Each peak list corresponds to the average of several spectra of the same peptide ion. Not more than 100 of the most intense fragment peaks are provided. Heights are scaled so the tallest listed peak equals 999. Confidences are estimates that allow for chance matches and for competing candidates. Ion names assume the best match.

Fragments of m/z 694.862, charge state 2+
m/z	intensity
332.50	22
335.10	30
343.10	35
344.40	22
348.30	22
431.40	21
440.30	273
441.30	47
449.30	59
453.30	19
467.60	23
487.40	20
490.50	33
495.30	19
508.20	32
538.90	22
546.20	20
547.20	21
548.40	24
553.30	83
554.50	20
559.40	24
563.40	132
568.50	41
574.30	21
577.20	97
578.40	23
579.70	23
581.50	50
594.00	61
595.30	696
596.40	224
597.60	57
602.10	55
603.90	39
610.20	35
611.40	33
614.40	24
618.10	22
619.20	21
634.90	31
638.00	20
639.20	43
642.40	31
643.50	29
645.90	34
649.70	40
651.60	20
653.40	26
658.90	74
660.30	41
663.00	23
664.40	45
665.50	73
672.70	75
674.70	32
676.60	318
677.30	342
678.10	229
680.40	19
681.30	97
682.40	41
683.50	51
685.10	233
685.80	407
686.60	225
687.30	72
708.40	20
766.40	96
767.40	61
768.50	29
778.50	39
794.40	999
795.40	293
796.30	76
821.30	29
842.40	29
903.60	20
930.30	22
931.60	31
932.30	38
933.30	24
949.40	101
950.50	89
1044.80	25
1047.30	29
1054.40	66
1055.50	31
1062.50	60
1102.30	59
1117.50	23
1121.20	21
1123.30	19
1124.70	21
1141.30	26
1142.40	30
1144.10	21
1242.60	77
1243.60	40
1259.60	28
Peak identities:
335.10,y(3)
440.30,b(4)
441.30,b(4) 13C
577.20,y(5)-H2O
595.30,y(5)
596.40,y(5) 13C
681.30,b(6)
682.40,b(6) 13C
685.80,parent-H2O++
708.40,y(6)
766.40,a(7)
794.40,b(7)
795.40,b(7) 13C
931.60,y(8)-H2O
949.40,y(8)
1242.60,b(11)
1243.60,b(11) 13C
Proposed peptide: Q(pyro)RGDQLIPYSTK
Est. probability: 99%
Modifications: cyclisation to pyroglutamate on Q1
Molecular formula: C61H97N17O20
Matched intensity: 46%
Backbone bonds with an ion: 5 of 11
Protein match: Transmembrane protein 43 (Tmem43, Q5XIP9)
Protein's organism: Rattus norvegicus

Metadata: Biological source: Rattus norvegicus. Tandem mass spectra were obtained by CID. Fragment m/z values are accurate only to about 0.5.